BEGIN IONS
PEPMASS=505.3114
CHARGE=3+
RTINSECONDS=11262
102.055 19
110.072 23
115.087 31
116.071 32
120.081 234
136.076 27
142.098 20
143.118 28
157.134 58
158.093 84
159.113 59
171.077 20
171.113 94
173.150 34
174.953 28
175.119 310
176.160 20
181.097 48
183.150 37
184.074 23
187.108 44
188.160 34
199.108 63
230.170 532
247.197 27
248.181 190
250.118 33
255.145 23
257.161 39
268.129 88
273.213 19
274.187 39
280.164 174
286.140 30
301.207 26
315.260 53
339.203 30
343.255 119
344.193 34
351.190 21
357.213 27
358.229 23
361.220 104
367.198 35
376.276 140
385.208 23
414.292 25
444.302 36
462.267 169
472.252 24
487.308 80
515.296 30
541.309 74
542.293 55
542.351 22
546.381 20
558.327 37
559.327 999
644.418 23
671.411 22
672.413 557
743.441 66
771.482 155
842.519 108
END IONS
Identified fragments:
| m/z | ion |
|---|---|
| 559.327 | b3 |
| 672.413 | b4 |
| 230.170 | cleaved tag |
| 175.119 | y1 |
| 280.164 | y5++ |
| 462.267 | y4 |
| 771.482 | b5 |
| 343.255 | b1 |
| 842.519 | b6 |
| 361.220 | y3 |
| 171.113 | int. VA |
| 268.129 | int. PTS-H2O |
| 158.093 | y1-NH3 |
| 743.441 | y7 |
| 199.108 | int. PT |
| 159.113 | int. SV-CO |
| 542.293 | y5-NH3 |
| 315.260 | a1 |
| 181.097 | int. PT-H2O |
| 187.108 | int. SV |
| 274.187 | y2 |
| 257.161 | y2-NH3 |
| 444.302 | b2 |
| 344.193 | y3-NH3 |
| 286.140 | int. PTS |
| 143.118 | int. VA-CO |
| 644.418 | a4 |
| 385.208 | int. PTSV |
Possible peptides: {"[+229.1629]-LTDIVAIPTSVR": "99%"}
Modifications: a TMT 6/10/11-plex tag on the N-terminus
Monoisotopic mass: 1512.9078 Da
Explained intensity: 73%
Bond coverage: 11 of 11
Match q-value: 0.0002

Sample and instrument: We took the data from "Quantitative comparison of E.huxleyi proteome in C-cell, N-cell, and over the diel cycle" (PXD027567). The sample is from Emiliania huxleyi. Cells sonicated in SDS buffer, FASP/on-filter tryptic digest, TMT labelling, C18 desalting; nanoLC (EASY-nLC 1000, C18, 4 h gradient) on Q Exactive HF. Enzyme: trypsin. Instrument: Q Exactive HF; fragmentation: HCD.